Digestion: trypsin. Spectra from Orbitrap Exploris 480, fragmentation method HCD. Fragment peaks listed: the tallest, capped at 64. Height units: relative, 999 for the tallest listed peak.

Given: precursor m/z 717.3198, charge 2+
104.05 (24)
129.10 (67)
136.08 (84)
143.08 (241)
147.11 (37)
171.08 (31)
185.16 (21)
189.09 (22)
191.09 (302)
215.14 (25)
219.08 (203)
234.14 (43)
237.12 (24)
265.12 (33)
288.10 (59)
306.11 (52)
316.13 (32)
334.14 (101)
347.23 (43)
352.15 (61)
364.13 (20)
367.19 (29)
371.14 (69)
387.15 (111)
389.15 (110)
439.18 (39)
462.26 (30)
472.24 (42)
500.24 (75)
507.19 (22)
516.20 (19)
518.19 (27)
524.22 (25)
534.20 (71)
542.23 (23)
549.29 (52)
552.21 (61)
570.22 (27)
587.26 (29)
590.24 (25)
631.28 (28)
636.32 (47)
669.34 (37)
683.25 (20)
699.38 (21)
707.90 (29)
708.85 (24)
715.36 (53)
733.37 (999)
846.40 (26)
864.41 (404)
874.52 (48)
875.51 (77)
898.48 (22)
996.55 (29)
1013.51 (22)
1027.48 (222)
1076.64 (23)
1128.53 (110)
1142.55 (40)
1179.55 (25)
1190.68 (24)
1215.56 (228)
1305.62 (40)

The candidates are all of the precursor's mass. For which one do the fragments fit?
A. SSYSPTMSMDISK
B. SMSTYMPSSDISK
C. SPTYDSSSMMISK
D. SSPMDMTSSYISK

B fits best. Number of matched b and y ions: 4 for A, 15 for B, 3 for C and 4 for D.

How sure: 99%
Fragment annotation:
* 104.05 = Imm-M
* 129.10 = y1-H2O
* 136.08 = Imm-Y
* 147.11 = y1
* 171.08 = int. ST-H2O
* 189.09 = int. ST
* 191.09 = a2
* 219.08 = b2
* 234.14 = y2
* 237.12 = int. TY-CO
* 265.12 = int. TY
* 288.10 = b3-H2O
* 306.11 = b3
* 334.14 = int. STY-H2O
* 347.23 = y3
* 352.15 = int. STY
* 367.19 = y7²⁺
* 387.15 = int. PSSD
* 389.15 = b4-H2O
* 462.26 = y4
* 500.24 = int. PSSDI
* 542.23 = a5
* 549.29 = y5
* 552.21 = b5-H2O
* 570.22 = b5
* 587.26 = int. PSSDIS
* 636.32 = y6
* 715.36 = y7-H2O
* 733.37 = y7
* 846.40 = y8-H2O
* 864.41 = y8
* 1027.48 = y9
* 1128.53 = y10
* 1215.56 = y11